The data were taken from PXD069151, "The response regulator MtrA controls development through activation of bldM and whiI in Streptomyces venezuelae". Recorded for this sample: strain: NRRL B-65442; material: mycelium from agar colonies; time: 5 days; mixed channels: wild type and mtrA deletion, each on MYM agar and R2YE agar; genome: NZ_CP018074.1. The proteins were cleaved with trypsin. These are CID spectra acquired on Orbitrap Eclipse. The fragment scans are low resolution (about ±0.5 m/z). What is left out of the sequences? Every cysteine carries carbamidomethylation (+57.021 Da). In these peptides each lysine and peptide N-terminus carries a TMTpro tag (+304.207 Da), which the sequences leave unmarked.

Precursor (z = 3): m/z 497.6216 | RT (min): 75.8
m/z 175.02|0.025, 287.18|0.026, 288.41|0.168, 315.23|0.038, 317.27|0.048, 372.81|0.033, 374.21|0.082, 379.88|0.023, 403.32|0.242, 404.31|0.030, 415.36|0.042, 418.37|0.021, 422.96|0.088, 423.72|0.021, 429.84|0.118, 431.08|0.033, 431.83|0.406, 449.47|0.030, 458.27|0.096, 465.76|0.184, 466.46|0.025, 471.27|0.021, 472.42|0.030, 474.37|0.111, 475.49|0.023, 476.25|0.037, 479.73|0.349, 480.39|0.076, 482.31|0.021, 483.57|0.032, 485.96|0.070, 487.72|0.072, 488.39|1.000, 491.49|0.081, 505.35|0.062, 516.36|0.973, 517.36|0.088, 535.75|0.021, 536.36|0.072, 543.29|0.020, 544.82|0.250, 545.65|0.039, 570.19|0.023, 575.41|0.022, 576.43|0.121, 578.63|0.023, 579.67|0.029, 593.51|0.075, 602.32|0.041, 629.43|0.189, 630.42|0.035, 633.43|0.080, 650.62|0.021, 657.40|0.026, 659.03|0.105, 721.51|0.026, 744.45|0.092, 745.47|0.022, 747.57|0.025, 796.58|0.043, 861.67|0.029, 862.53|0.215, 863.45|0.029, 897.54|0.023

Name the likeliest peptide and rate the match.
1. SLAGNDILDIR: almost certain, 99%

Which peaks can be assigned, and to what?
403.32 y3 +DIR, 516.36 y4 +L, 629.43 y5 +I, 315.23 y5++, 744.45 y6 +D, 372.81 y6++, 429.84 y7++ +N, 458.27 y8++ +G, 505.35 b2 +SL, 576.43 b3 +A, 633.43 b4 +G, 747.57 b5 +N, 374.21 b5++, 862.53 b6 +D, 431.83 b6++, 488.39 b7++ +I, 544.82 b8++ +L, 659.03 b10++ +DI, 897.54 y8-H2O, 422.96 b6-H2O++, 404.31 y3 13C, 517.36 y4 13C, 630.42 y5 13C, 745.47 y6 13C, 863.45 b6 13C

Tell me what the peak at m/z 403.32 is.
m/z 403.32, ion y3, the last 3 residues (DIR), charge 1+.